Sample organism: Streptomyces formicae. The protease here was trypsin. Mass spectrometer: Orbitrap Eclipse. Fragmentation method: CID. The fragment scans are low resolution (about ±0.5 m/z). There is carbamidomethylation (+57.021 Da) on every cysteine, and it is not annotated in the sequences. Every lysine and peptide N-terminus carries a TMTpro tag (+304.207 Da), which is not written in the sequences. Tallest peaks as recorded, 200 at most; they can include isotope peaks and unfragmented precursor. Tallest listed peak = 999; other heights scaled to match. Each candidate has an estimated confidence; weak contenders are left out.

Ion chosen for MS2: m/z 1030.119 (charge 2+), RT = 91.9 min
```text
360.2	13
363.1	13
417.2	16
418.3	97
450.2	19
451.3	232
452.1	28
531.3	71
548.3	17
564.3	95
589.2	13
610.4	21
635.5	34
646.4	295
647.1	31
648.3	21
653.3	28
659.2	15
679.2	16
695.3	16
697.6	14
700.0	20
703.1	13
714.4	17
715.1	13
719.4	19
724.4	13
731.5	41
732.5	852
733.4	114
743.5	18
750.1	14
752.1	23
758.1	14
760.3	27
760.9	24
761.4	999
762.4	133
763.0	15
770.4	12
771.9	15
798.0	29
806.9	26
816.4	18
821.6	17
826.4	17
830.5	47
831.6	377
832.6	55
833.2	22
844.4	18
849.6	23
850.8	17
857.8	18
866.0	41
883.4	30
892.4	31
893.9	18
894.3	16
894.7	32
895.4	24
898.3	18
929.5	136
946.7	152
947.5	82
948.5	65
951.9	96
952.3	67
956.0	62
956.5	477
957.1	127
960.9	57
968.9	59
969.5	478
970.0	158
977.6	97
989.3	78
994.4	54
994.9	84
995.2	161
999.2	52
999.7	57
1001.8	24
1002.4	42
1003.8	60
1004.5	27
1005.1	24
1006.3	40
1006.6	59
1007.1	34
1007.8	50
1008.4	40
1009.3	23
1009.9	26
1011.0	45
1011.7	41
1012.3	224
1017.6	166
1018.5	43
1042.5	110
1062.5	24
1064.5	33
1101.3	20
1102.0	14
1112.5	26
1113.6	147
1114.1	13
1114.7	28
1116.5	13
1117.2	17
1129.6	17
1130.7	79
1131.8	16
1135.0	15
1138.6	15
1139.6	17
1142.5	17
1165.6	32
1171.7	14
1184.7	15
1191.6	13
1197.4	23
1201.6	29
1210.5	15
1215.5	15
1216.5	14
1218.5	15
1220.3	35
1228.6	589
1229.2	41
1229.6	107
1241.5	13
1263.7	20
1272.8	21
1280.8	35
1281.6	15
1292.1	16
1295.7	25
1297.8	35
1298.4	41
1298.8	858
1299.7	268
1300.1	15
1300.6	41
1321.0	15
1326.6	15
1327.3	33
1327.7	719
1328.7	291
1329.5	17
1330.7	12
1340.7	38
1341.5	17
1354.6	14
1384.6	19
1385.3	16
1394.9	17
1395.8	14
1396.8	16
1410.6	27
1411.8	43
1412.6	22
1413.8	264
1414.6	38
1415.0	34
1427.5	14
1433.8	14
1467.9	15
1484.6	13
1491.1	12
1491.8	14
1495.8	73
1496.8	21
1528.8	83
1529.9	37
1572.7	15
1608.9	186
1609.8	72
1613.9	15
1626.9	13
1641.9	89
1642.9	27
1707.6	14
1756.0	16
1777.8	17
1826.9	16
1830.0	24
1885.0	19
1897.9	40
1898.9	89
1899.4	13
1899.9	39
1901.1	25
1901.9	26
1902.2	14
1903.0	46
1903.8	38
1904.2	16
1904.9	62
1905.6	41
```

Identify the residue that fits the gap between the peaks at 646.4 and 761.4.
Gap: 115.0 | Match: aspartate (D) | Residue mass: 115.0

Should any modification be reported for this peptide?
Negative.

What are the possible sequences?
1. LLDDPALADVPAIK (0.99)

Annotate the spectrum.
m/z 418.3: b1
m/z 451.3: y1
m/z 531.3: b2
m/z 564.3: y2
m/z 635.5: y3
m/z 646.4: b3
m/z 732.5: y4
m/z 761.4: b4
m/z 762.4: b4 iso1
m/z 830.5: a5
m/z 831.6: y5
m/z 832.6: y5 iso1
m/z 929.5: b6
m/z 946.7: y6
m/z 947.5: y6 iso1
m/z 1017.6: y7
m/z 1018.5: y7 iso1
m/z 1042.5: b7
m/z 1113.6: b8
m/z 1130.7: y8
m/z 1131.8: y8 iso1
m/z 1228.6: b9
m/z 1280.8: y10-H2O
m/z 1281.6: y10-H2O iso1
m/z 1298.8: y10
m/z 1299.7: y10 iso1
m/z 1327.7: b10
m/z 1328.7: b10 iso1
m/z 1413.8: y11
m/z 1414.6: y11 iso1
m/z 1495.8: b12
m/z 1496.8: b12 iso1
m/z 1528.8: y12
m/z 1529.9: y12 iso1
m/z 1608.9: b13
m/z 1609.8: b13 iso1
m/z 1641.9: y13
m/z 1642.9: y13 iso1

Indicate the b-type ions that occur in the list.
b1, b2, b3, b4, b6, b7, b8, b9, b10, b12 and b13.